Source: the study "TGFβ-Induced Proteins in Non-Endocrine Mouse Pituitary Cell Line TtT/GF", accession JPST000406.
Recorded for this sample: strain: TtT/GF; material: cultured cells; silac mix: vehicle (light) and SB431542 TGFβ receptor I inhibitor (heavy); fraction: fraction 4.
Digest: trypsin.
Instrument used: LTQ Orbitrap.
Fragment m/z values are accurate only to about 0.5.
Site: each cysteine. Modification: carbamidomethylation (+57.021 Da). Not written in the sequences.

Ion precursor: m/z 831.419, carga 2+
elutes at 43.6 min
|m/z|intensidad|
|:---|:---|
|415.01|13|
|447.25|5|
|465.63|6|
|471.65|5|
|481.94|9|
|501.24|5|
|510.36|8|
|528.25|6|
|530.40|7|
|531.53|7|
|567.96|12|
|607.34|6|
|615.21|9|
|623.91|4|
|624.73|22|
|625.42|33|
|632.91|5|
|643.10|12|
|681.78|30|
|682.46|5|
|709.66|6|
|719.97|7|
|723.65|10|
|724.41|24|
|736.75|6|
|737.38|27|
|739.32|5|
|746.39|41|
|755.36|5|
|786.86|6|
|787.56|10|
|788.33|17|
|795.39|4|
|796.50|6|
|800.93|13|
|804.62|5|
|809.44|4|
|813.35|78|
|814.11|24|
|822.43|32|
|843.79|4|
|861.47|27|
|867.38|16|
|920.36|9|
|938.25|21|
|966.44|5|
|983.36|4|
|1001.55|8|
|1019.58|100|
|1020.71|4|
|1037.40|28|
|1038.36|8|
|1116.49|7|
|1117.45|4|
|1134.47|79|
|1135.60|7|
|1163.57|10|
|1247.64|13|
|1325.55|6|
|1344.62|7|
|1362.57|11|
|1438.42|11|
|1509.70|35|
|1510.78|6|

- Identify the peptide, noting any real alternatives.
  AVEDIDGTHVCQLAK(+6) (0.99)

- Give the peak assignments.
  y9 1019.58 | y10 1134.47 | y13 2+ 746.39 | b14 1509.70 | y5 625.42 | precursor-H2O 2+ 822.43 | y12 2+ 681.78 | b10 1037.40 | y7 861.47 | y13-H2O 2+ 737.38 | y6 724.41 | y11 2+ 624.73 | b9 938.25 | b4 415.01 | y11 1247.64 | y10 2+ 567.96 | b6 643.10 | y12 1362.57 | b13 1438.42 | b9-H2O 920.36 | y8 2+ 481.94 | a6 615.21 | b10 13C 1038.36 | y9-H2O 1001.55 | y10 13C 1135.60 | y10-H2O 1116.49 | y12-H2O 1344.62 | b5 528.25 | b14 13C 1510.78 | y5-H2O 607.34 | b12 1325.55 | y4-H2O 447.25 | y9 13C 1020.71